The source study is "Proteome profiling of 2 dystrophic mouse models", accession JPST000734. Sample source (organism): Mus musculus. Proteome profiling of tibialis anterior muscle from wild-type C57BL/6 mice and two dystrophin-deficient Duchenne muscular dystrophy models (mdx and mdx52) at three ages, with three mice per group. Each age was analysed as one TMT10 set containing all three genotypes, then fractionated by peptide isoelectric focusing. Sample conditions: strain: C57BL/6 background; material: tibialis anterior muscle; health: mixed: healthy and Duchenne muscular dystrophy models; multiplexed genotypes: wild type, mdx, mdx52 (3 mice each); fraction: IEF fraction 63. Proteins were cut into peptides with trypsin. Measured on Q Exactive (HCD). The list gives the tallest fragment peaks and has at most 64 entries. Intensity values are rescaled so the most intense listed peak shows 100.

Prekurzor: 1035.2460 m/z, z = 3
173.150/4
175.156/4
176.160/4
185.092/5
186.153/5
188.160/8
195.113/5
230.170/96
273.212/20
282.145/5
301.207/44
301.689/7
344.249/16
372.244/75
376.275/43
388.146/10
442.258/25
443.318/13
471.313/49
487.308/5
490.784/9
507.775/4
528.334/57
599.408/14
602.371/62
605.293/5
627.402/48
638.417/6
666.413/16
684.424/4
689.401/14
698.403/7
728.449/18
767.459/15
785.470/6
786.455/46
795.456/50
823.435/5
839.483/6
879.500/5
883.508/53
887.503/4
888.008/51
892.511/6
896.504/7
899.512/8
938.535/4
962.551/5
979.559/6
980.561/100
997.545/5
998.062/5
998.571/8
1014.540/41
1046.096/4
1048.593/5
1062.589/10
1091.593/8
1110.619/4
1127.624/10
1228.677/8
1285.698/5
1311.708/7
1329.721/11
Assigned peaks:
y1	376.275
y3	602.371
y3²⁺	301.689
y4	689.401
y5	786.455
y6	883.508
y6²⁺	442.258
y7	980.561
y7²⁺	490.784
y11²⁺	839.483
y12²⁺	888.008
y13²⁺	938.535
b1	301.207
b2	372.244
b3	471.313
b4	528.334
b5	627.402
b6	728.449
b7	785.470
b8	899.512
b9	1014.540
b10	1127.624
b11	1228.677
b12	1329.721
b16²⁺	998.062
b17²⁺	1062.589
y2-H2O	487.308
y7-H2O	962.551
y8-H2O	1091.593
y12-NH3²⁺	879.500
b7-H2O	767.459
b12-H2O	1311.708
a1	273.212
a2	344.249
a3	443.318
a5	599.408
int PS	185.092
int PP	195.113
int PPS	282.145
int TGND	388.146
int PPPSPE	605.293
int PPNK[+229.1629]	666.413
int PNK[+229.1629]E	698.403
int PPNK[+229.1629]E	795.456
int PPNK[+229.1629]EP	892.511
tag ion	230.170
b16²⁺+i	998.571
Assignment: [+229.1629]-AAVGVTGNDITTPPNK[+229.1629]EPPPSPEK[+229.1629] (99%)
Modifications: a TMT 6/10/11-plex tag on the N-terminus, a TMT 6/10/11-plex tag on K16 and a TMT 6/10/11-plex tag on K24; Chemical formula: C129[13C]12H230N31[15N]3O43; Theoretical neutral mass: 3102.7170 Da; Mass error: -0.3 ppm; Matched intensity: 93%; Protein: Microtubule-associated protein 4 (Map4, P27546); Residues: 647-670; Organism: Mus musculus; Observed mass: 3102.716 Da